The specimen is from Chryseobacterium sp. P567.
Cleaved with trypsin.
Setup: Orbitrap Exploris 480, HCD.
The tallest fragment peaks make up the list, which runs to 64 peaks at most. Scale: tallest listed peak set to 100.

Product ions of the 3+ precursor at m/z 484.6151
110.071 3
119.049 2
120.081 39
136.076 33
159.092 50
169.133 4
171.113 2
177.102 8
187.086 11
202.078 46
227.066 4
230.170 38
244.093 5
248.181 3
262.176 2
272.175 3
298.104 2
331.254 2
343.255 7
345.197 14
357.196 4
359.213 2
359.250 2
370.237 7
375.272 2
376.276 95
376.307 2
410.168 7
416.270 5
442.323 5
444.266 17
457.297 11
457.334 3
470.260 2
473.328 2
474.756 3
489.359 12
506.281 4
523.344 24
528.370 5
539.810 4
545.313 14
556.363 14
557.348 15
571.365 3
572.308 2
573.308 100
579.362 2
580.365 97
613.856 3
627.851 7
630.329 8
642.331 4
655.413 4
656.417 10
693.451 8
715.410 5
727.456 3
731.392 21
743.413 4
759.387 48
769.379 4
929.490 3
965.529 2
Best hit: [TMT6plex]-DVEWLGFK[TMT6plex] (very high)
Mass error: +0.6 ppm
Intensity explained: 66%
Cleavages seen: 7 of 7
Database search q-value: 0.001
Order not fixed by the main ion series: none
Peak annotations:
- y1, 376.276
- y2, 523.344
- y2 2+, 262.176
- y3, 580.365
- y4, 693.451
- b1, 345.197
- b2, 444.266
- b3, 573.308
- b4, 759.387
- b6, 929.490
- y1-NH3, 359.250
- a2, 416.270
- a3, 545.313
- a4, 731.392
- int LG, 171.113
- immonium F, 120.081
- immonium W, 159.092
- whole tag, 230.170